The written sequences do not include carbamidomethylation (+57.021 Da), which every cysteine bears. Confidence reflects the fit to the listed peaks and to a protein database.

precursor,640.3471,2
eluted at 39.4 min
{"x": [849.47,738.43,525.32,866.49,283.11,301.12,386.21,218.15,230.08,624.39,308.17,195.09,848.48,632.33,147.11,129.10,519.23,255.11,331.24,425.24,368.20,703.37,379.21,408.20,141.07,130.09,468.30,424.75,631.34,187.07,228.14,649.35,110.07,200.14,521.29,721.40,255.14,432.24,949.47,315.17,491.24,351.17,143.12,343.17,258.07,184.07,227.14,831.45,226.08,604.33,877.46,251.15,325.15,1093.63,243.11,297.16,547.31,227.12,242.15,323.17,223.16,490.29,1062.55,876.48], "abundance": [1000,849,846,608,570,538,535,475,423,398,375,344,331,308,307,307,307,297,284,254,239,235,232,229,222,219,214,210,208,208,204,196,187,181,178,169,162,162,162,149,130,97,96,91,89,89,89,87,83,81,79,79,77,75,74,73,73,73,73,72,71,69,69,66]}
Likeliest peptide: ADGGIQNVGHIAK
Assignment confidence: almost certain
Mods: none | Elemental formula: C54H90N18O18 | Mass error: +9.1 ppm | Source protein: Inosine-5'-monophosphate dehydrogenase 2 (IMPDH2, P12268) | Protein positions: 363-375 | Taxon: Homo sapiens | Precursor neutral mass: 1278.680 Da
Peak annotations:
110.07: imm. H
129.10: y1-H2O
130.09: y1-NH3
147.11: y1
187.07: b2
195.09: internal GH
200.14: y2-H2O
218.15: y2
223.16: internal HI-CO
226.08: b3-H2O
228.14: internal GGI
230.08: internal DGG
242.15: internal IQ
243.11: internal QN
251.15: internal HI
283.11: b4-H2O
301.12: b4
308.17: internal GHI
331.24: y3
343.17: internal DGGI
379.21: internal GHIA
408.20: internal NVGH
425.24: y8-NH3++
468.30: y4
490.29: y9++
525.32: y5
547.31: y11++
624.39: y6
631.34: p-H2O++
721.40: y7-NH3
738.43: y7
849.47: y8-NH3
866.49: y8
949.47: b10
1062.55: b11
1093.63: y11

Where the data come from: Sample origin: Homo sapiens. The peptide ions were fragmented by HCD.